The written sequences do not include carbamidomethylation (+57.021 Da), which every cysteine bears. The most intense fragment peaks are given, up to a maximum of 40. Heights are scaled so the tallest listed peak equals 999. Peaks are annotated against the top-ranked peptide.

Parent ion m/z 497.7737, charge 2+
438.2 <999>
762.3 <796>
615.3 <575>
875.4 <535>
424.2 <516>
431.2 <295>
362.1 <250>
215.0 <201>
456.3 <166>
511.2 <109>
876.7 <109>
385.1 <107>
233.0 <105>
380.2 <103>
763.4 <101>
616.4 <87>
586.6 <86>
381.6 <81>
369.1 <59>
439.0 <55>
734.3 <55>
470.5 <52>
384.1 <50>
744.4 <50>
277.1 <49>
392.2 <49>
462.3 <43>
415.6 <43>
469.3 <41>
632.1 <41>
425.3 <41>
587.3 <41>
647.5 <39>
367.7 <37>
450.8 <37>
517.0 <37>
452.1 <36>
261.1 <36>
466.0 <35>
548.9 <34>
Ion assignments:
- 233.0: y2
- 380.2: y3
- 511.2: y4
- 385.1: b3
- 615.3: b5
- 762.3: b6
- 381.6: b6^2
- 875.4: b7
- 438.2: b7^2
- 215.0: y2-H2O
- 362.1: y3-H2O
- 431.2: y7-H2O^2
- 744.4: b6-H2O
- 456.3: a4
- 734.3: a6
- 616.4: b5 iso1
- 763.4: b6 iso1
Rank 1: DRLVMFLT
Confidence in the match: 0.99
Elemental formula: C45H75N11O12S | Mass error: +1.1 ppm | Explained intensity: 75% | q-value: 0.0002

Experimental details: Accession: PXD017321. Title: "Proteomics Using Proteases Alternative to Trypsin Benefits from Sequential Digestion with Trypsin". Origin (species): Schizosaccharomyces pombe OY26. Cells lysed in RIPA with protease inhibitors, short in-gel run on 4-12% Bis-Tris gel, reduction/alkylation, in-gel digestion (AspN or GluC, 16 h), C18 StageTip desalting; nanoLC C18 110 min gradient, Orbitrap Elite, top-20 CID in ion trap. Conditions of this sample: strain: oy26; material: whole cell lysate; extract: in-gel digest with AspN. Digestion enzyme: Asp-N. The peptide ions were fragmented by CID; the mass spectrometer was LTQ Orbitrap Elite. Fragment tolerance: 0.5 m/z.